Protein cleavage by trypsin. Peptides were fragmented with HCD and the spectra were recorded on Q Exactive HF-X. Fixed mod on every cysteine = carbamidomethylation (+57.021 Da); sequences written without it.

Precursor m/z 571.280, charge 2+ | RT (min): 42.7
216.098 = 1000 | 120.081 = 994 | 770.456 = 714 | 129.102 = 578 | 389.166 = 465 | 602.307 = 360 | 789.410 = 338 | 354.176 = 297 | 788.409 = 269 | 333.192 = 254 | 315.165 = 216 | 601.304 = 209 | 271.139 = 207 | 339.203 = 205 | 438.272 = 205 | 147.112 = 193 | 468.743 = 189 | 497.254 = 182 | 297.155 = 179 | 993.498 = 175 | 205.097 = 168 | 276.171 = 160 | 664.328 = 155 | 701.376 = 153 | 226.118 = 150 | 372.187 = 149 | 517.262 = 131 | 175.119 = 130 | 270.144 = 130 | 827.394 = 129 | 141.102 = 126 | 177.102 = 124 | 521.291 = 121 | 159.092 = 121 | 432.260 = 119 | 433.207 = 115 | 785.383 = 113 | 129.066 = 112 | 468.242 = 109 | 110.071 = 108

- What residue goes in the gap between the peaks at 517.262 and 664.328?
  Difference 147.066, in line with phenylalanine (F) (residue mass 147.068).

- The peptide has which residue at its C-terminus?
  Glycine [G].

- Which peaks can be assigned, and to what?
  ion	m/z
y4	389.166
y5 +K	517.262
y6 +F	664.328
y7 +Y	827.394
b2 +TN	216.098
b3 +V	315.165
b3-18	297.155
imm F	120.081

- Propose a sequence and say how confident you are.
  TNVYFKPSEG, 99%

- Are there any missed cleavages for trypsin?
  No missed sites.

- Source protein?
  NADH-ubiquinone oxidoreductase (A0A0F7SS84), residues 150 to 159.